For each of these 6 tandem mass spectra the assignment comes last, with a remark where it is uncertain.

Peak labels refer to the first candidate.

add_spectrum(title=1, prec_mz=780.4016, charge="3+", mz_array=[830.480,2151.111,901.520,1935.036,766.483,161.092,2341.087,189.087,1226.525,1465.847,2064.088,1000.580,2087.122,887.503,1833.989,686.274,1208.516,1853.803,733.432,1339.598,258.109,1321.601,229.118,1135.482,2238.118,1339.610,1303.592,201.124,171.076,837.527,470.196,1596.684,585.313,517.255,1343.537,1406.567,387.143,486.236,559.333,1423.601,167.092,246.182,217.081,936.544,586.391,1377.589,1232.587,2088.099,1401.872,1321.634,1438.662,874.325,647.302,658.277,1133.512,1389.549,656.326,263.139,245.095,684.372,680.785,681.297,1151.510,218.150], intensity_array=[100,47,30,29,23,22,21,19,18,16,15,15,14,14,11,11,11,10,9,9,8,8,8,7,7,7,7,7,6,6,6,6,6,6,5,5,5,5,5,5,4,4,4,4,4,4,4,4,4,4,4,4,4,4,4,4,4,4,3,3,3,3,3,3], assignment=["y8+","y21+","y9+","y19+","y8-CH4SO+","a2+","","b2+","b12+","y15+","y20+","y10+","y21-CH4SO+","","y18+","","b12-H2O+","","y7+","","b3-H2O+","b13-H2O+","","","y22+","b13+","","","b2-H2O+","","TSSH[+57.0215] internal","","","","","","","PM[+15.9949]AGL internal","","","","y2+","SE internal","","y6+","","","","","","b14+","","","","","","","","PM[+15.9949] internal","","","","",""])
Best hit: TSSETSSH[+57.0215]PPGTIVAPM[+15.9949]AGLVVK - leaning

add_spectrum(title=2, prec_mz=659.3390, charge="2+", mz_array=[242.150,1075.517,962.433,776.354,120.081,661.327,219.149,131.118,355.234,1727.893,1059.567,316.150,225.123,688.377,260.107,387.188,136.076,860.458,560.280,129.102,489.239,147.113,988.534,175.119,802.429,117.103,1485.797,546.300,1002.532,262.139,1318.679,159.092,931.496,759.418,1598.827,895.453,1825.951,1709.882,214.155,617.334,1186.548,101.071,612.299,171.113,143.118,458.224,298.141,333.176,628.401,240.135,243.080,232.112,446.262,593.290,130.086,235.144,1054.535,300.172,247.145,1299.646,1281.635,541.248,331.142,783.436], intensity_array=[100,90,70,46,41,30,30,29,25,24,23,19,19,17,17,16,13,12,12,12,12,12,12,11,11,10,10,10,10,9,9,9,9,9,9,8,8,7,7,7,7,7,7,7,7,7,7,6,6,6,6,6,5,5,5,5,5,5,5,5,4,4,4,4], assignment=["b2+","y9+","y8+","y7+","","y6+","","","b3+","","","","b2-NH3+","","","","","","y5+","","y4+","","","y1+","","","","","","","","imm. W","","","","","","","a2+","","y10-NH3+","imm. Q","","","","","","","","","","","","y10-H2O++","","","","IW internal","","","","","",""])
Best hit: LQIWDTAGQER with an M+1 precursor - fairly confident

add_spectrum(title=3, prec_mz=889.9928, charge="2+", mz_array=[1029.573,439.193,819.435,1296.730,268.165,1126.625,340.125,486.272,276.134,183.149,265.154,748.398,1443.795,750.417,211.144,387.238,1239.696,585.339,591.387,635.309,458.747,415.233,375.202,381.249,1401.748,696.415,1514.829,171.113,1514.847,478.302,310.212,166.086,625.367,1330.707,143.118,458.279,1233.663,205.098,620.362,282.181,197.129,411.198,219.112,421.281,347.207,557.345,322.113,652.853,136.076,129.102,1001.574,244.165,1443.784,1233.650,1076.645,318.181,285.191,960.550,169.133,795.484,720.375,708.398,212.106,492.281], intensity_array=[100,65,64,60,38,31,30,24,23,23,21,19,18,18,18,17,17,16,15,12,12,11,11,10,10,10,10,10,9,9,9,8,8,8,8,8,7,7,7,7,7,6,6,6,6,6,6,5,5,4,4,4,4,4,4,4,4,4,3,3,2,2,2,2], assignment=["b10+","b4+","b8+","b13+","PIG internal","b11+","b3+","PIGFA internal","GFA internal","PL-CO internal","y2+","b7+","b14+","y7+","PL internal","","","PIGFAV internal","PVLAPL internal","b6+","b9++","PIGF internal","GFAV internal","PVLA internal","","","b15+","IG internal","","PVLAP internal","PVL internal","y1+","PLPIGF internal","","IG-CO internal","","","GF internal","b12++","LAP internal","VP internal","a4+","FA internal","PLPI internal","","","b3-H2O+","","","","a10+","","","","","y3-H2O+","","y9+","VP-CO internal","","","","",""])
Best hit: DSHVPVLAPLPIGFAVF - confident
Peptide ends: one end was not made by the enzyme

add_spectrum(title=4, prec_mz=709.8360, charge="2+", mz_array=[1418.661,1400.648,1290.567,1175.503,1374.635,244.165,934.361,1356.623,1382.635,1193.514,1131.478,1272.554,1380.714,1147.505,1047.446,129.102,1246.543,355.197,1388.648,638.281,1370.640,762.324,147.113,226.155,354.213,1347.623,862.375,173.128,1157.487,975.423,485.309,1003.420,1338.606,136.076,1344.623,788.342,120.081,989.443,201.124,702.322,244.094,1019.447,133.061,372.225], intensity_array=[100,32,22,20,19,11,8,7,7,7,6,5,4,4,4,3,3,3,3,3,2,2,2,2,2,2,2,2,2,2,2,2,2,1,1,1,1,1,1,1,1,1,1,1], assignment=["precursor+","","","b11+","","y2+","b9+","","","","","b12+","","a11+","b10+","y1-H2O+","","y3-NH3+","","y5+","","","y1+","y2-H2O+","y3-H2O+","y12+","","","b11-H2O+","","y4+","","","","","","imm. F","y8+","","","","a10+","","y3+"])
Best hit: AGISTGFFDLQPK, carrying a calcium ion in place of two protons (+37.947 Da) at an undetermined site - fairly confident

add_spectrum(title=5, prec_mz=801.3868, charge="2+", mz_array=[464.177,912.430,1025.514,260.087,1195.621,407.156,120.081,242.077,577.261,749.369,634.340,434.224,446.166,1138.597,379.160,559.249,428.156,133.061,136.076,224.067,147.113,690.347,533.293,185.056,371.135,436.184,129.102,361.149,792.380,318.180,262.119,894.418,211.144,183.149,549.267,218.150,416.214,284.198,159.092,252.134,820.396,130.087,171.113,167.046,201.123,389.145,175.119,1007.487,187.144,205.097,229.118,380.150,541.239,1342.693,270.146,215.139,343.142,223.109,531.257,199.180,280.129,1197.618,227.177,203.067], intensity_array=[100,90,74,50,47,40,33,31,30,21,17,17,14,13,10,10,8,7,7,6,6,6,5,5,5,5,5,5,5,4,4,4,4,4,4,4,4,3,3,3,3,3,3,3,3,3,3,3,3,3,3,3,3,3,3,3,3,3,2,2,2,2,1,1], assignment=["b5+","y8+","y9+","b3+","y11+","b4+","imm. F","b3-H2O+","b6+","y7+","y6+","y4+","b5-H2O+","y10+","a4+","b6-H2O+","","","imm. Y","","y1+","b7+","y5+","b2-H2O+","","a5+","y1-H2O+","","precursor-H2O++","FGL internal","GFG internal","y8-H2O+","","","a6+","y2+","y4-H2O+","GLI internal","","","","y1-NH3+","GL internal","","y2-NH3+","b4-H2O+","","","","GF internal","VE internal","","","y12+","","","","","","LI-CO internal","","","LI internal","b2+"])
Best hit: [+27.9949]-SSGFGLIYDTVESAK - leaning

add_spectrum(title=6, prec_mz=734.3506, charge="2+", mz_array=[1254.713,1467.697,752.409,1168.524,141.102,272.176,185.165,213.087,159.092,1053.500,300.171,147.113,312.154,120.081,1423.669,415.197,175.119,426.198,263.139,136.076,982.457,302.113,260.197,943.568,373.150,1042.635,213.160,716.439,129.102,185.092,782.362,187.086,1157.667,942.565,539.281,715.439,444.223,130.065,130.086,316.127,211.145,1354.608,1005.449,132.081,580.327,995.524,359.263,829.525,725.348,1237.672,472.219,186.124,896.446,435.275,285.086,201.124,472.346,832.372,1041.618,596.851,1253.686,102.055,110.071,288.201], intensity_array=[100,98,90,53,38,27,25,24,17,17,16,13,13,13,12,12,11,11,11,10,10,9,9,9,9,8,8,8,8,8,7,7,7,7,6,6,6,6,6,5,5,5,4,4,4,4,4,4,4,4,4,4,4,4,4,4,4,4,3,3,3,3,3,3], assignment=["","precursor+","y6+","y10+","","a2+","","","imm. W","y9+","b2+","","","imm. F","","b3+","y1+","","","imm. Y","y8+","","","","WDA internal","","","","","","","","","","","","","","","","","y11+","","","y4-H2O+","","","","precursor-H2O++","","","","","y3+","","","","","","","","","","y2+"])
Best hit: IWDAS[+27.9949]DPGYFLR - fairly confident

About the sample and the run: The origin of the sample is Arabidopsis thaliana. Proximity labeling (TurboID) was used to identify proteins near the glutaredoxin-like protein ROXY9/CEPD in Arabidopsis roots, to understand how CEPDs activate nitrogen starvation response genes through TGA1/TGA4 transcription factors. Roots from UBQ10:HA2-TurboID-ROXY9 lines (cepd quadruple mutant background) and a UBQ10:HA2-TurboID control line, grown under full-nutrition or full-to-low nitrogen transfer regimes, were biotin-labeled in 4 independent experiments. enzyme=trypsin. Instrument | Q Exactive HF. These are deconvoluted peaks, so an ion of higher charge, the precursor included, can appear at its 1+ m/z.